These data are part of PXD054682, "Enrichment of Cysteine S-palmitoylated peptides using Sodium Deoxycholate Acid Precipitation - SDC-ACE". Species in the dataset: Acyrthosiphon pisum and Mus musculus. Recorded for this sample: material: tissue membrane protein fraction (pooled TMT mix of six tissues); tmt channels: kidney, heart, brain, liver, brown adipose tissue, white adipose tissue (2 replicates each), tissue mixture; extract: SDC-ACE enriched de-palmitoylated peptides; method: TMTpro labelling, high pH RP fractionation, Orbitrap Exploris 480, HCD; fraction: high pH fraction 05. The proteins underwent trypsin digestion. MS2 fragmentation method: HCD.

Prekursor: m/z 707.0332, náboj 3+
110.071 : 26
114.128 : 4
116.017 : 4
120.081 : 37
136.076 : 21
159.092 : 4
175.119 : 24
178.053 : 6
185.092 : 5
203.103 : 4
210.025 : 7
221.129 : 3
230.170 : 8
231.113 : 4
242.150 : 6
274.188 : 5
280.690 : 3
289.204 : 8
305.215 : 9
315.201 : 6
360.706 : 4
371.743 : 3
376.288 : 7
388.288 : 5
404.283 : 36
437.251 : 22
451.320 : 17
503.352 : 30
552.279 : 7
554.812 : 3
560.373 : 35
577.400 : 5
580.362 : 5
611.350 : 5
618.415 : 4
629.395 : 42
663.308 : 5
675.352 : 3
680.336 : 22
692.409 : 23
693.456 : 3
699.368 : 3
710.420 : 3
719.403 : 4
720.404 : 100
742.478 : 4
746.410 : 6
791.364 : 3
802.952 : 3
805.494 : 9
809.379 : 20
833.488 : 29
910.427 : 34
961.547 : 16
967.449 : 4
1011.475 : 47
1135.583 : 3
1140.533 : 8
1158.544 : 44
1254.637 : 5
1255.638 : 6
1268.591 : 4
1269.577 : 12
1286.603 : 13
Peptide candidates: {"[+304.2071]-VVGC[+57.0215]IQFTTEQDYVR": 0.99}
Calculated monoisotopic mass: 2118.0740 Da
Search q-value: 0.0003
Protein: Leucine-rich repeat and fibronectin type-III domain-containing protein 5 (Lrfn5, Q8BXA0)
Location: 502-516
Species: Mus musculus
Order not shown by the fragments: none
Identified fragments:
- y1, 175.119
- y2, 274.188
- y3, 437.251
- y4, 552.279
- y5, 680.336
- y6, 809.379
- y7, 910.427
- y8, 1011.475
- y9, 1158.544
- y10, 1286.603
- b1, 404.283
- b2, 503.352
- b3, 560.373
- b4, 720.404
- b5, 833.488
- b6, 961.547
- y5-NH3, 663.308
- y6-H2O, 791.364
- y9-H2O, 1140.533
- y10-H2O, 1268.591
- y10-NH3, 1269.577
- a1, 376.288
- a4, 692.409
- a5, 805.494
- int. TT-H2O, 185.092
- int. TT, 203.103
- int. IQ, 242.150
- Imm-F, 120.081
- Imm-Y, 136.076
- whole tag, 305.215